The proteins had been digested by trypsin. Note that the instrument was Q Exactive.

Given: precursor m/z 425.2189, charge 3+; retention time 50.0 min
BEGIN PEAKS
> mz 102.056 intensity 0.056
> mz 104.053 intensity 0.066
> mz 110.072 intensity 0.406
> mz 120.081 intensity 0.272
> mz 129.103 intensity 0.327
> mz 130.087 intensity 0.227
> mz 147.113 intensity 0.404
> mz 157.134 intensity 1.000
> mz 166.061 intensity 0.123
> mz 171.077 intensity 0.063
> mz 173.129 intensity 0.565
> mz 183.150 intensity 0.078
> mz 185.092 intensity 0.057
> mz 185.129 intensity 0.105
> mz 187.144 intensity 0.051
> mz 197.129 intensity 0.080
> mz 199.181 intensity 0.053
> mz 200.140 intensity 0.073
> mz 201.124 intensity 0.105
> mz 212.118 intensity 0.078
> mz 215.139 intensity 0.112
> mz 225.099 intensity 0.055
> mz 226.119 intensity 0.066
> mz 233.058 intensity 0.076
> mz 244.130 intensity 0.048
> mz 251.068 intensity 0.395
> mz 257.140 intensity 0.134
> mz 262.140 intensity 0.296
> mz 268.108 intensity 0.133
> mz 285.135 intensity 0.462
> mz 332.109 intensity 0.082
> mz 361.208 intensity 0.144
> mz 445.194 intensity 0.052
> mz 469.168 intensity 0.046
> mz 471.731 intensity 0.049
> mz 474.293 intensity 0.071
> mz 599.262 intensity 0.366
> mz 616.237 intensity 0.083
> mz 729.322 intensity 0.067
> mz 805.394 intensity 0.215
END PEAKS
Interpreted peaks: 157.13 is a2; 285.14 is FH internal; 110.07 is H immonium; 147.11 is y1; 129.10 is y1-H2O; 262.14 is y2; 120.08 is F immonium; 130.09 is y1-NH3; 805.39 is y7; 361.21 is y3; 257.14 is FH-CO internal; 185.13 is b2; 332.11 is SED internal; 474.29 is y4; 102.06 is E immonium; 225.10 is HS internal; 445.19 is SEDI internal; 471.73 is y8(2+); 244.13 is y2-H2O; 469.17 is HSED internal
ID: AIFHSEDIVDK, 99%
Mods: none
Formula: C57H88N14O19
Precursor error: -0.1 ppm
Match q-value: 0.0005
Observed mass: 1272.635 Da
Cleavage: one end was not made by the enzyme
Order taken from the database: A1-I2, S5-D7